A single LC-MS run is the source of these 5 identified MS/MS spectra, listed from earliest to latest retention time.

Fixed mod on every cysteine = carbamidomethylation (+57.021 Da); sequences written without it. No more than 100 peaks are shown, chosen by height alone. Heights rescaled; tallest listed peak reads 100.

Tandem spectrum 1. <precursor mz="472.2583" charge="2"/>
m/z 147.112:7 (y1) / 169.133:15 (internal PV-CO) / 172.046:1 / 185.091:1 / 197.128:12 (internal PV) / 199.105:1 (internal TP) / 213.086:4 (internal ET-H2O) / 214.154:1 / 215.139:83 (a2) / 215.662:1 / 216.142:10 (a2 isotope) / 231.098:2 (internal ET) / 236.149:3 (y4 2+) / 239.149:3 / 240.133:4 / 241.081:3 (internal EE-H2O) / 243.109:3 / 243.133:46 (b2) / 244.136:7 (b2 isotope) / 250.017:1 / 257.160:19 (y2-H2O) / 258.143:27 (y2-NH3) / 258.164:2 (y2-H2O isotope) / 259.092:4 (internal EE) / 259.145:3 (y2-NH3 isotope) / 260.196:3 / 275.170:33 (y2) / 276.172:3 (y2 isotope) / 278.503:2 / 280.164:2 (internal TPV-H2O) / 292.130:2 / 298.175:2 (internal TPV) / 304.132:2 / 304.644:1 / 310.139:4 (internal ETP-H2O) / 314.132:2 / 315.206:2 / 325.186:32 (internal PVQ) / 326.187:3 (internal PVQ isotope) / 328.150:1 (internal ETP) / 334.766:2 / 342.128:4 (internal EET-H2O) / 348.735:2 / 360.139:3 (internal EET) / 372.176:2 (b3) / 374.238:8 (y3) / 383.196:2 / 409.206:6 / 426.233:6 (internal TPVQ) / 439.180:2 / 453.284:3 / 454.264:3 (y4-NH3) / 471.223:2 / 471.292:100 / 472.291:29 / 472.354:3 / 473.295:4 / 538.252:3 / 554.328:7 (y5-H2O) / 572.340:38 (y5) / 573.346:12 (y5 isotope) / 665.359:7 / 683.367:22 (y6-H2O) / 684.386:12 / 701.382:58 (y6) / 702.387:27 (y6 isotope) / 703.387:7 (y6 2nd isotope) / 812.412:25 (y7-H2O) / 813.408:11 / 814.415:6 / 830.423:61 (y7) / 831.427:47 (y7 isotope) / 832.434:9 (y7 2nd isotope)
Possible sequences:
1. IEETPVQK, 99%

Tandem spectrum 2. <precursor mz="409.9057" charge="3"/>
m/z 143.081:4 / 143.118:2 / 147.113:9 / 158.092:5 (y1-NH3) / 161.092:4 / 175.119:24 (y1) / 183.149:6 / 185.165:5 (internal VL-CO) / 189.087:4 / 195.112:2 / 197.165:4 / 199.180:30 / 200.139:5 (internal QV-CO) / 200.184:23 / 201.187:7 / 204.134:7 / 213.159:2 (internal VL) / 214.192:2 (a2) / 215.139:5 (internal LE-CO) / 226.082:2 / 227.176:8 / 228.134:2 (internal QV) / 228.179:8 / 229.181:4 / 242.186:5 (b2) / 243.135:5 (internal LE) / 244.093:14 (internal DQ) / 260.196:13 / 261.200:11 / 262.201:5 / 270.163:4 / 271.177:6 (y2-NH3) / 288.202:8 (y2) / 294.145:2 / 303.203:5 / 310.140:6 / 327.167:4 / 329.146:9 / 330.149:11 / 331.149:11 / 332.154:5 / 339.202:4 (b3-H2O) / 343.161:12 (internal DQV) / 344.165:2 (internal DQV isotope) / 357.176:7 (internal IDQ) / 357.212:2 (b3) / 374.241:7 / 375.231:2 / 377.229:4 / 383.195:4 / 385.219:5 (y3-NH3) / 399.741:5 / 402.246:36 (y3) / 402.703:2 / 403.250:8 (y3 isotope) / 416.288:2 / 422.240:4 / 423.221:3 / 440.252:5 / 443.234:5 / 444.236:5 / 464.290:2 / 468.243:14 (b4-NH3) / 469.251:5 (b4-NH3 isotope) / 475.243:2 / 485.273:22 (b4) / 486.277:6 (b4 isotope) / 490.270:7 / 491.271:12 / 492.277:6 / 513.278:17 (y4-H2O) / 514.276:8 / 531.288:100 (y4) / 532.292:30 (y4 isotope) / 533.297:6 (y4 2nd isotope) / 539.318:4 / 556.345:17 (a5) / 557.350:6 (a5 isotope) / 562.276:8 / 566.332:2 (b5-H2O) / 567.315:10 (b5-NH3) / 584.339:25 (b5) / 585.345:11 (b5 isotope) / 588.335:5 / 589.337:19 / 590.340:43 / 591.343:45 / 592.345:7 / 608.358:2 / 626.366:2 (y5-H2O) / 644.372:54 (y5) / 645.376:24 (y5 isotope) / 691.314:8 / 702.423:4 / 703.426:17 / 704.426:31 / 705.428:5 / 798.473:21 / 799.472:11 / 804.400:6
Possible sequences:
1. KIDQVLENIR, 99%

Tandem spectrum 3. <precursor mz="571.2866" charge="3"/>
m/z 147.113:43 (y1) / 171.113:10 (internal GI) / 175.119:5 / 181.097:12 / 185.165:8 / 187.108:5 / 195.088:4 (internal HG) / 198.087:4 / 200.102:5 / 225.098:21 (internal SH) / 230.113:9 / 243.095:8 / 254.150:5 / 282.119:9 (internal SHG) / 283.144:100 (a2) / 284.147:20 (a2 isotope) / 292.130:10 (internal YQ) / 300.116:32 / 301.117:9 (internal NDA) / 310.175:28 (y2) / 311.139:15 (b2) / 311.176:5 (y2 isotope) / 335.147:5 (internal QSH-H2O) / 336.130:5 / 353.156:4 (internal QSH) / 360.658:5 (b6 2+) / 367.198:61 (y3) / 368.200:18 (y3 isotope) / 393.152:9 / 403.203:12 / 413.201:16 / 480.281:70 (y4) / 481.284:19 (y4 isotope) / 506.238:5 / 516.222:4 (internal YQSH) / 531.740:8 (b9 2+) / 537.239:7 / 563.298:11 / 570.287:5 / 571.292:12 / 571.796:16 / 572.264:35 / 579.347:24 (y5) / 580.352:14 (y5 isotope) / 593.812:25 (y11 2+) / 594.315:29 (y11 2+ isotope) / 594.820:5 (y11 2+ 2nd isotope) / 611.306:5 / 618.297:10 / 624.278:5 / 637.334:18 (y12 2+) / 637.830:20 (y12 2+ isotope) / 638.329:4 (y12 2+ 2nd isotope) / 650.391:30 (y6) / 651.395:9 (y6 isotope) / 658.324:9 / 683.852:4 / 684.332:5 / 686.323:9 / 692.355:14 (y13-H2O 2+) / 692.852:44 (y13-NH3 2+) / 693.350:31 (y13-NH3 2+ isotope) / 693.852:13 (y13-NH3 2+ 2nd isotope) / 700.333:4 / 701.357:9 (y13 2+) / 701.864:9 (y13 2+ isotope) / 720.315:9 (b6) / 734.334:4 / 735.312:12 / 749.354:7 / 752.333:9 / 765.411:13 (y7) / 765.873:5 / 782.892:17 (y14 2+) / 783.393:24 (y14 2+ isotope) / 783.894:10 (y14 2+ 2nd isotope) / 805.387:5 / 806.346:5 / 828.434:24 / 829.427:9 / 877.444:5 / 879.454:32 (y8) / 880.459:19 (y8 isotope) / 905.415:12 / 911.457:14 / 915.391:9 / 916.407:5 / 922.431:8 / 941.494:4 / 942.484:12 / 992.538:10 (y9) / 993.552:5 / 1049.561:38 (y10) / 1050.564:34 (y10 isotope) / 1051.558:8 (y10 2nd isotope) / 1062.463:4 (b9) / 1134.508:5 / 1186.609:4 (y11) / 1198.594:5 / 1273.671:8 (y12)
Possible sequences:
1. FYQSHGINDAVLGYK, 99%

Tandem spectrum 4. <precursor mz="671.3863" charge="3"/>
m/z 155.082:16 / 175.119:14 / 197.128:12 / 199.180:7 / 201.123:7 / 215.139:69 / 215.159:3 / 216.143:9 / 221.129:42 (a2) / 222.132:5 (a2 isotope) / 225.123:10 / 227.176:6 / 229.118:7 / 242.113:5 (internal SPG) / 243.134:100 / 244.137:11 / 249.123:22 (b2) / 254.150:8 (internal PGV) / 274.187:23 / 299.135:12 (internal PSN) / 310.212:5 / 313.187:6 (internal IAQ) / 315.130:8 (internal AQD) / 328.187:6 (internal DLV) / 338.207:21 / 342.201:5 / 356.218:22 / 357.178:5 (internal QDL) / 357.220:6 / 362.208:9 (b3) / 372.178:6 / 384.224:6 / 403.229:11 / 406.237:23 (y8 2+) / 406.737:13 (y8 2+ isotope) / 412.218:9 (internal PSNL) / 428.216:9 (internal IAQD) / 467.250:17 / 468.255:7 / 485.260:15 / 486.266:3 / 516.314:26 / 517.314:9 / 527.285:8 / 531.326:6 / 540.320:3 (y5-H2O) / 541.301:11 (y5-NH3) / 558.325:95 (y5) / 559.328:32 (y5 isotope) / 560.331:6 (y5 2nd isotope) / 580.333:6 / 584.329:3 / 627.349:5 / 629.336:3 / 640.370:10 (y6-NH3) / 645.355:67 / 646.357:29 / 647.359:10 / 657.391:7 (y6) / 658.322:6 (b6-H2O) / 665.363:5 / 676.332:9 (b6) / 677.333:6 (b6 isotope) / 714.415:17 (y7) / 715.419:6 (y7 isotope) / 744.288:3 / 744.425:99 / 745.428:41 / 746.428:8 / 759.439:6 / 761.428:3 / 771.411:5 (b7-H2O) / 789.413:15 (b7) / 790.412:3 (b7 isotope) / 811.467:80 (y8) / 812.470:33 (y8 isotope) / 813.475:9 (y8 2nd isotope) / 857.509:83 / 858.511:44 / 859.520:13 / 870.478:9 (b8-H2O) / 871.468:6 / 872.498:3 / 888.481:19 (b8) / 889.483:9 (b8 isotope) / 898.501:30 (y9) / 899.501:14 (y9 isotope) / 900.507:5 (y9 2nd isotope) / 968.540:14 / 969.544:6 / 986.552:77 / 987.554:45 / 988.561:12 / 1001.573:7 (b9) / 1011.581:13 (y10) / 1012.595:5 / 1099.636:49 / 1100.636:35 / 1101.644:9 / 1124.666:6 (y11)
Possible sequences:
1. TFIAQDLVILSPGVPSNLK, 99%

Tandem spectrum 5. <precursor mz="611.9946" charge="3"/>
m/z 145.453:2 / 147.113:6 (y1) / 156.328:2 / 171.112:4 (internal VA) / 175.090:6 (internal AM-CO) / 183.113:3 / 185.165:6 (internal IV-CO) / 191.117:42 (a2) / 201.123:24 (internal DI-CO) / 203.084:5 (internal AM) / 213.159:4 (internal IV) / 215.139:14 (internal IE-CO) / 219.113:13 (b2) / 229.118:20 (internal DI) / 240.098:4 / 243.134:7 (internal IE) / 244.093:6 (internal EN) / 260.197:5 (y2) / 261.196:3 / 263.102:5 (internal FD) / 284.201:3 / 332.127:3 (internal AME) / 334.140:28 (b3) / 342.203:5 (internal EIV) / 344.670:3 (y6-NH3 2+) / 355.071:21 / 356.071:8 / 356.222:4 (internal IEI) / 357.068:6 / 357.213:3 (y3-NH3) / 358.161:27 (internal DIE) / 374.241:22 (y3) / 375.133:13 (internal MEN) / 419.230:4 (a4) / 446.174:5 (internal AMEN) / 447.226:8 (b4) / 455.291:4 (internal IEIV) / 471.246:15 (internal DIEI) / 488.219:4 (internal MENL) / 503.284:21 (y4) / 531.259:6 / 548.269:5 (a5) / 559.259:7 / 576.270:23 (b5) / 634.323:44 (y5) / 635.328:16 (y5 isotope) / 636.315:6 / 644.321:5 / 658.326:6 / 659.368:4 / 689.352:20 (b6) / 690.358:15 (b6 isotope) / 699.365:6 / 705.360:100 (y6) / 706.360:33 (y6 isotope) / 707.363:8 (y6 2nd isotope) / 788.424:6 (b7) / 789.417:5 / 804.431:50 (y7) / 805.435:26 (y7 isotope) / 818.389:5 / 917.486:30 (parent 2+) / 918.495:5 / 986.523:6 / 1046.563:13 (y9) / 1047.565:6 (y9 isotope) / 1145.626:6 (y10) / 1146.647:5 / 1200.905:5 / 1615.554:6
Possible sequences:
1. AFDIEIVEIVAMENLK, 99%

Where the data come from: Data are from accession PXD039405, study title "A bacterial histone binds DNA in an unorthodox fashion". Conditions of this sample: organism: Bdellovibrio bacteriovorus; material: cells; extract: whole cell extract; method: Q Exactive, HCD, 120 min gradient. Digestion protease: trypsin. The spectra were recorded with HCD fragmentation.